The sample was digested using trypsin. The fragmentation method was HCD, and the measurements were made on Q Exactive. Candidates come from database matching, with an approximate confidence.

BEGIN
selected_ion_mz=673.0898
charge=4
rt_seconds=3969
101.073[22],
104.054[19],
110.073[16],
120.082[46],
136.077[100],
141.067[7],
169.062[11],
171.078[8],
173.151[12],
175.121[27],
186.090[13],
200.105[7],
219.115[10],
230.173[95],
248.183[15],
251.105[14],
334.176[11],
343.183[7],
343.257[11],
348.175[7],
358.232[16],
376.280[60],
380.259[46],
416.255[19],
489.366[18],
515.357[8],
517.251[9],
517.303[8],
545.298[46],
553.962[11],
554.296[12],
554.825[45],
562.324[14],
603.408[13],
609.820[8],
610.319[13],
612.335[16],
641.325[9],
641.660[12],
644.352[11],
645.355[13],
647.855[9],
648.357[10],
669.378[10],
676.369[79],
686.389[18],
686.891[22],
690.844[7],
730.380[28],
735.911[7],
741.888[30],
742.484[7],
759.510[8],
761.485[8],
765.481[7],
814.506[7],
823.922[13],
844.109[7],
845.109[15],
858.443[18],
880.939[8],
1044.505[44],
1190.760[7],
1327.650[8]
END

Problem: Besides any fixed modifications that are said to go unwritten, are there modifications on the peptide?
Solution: Yes. Modification list: a TMT 6/10/11-plex tag on the N-terminus and a TMT 6/10/11-plex tag on K18.

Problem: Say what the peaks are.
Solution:
immonium Q	101.073
immonium M	104.054
immonium F	120.082
immonium Y	136.077
y(1)	175.121
QG internal	186.090
QA internal	200.105
intact tag	230.173
y(4)^2	380.259
b(1)	416.255
y(2)-NH3	515.357
a(2)	517.303
b(2)	545.298
y(7)^2	554.825
y(8)^2	612.335
y(9)^2	647.855
y(9)^2+i	648.357
y(10)^2	676.369
b(4)	730.380
y(11)^2	741.888
y(4)-NH3	742.484
y(4)	759.510
b(5)	858.443
y(13)^2	880.939
b(7)	1044.505

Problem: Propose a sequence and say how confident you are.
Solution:
1. (+229.16)-WEQGQADYMGADSFDNIK(+229.16)R | confident

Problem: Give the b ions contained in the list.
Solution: b1, b2, b4, b5 and b7.

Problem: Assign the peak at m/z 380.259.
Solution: m/z 380.259: y(4)^2, the last 4 residues (NIKR), charge 2+.

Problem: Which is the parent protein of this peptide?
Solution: Glycogenin-1 (Gyg1, Q9R062, Mus musculus), residues 308 to 326.

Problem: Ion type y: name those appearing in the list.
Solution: y1, y4, y7, y8, y9, y10, y11 and y13.